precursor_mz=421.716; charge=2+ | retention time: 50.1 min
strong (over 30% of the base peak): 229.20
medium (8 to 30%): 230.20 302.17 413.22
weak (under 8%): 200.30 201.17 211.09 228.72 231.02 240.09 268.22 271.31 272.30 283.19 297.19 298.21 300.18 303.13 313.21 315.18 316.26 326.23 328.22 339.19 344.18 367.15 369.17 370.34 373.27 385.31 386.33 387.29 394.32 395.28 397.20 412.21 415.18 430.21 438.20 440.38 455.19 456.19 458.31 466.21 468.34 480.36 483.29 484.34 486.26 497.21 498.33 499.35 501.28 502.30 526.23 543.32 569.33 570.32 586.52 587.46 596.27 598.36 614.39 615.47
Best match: AQADDLPL
Certainty: very likely, 95%
Modified residues: none; Molecular formula: C36H59N9O14; Matched intensity: 41%; Cleavages seen: 5 of 7; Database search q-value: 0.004; Residues whose order the peaks leave open: A1-Q2, P7-L8
Ion assignments: 229.20 y2+; 200.30 b2+; 271.31 b3+; 386.33 b4+; 501.28 b5+; 614.39 b6+; 483.29 b5-H2O+; 502.30 b5+ 13C; 615.47 b6+ 13C

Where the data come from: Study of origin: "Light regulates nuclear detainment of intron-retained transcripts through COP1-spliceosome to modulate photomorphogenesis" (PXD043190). The sample was sourced from Arabidopsis thaliana. The sample: genotype: DCS4 overexpression (Flag tag); treatment: immunoprecipitation bait DCS4 (Flag tag). The peptides result from digestion with trypsin. Run on Orbitrap Fusion, fragmented with HCD. The fragment scans are low resolution (about ±0.5 m/z).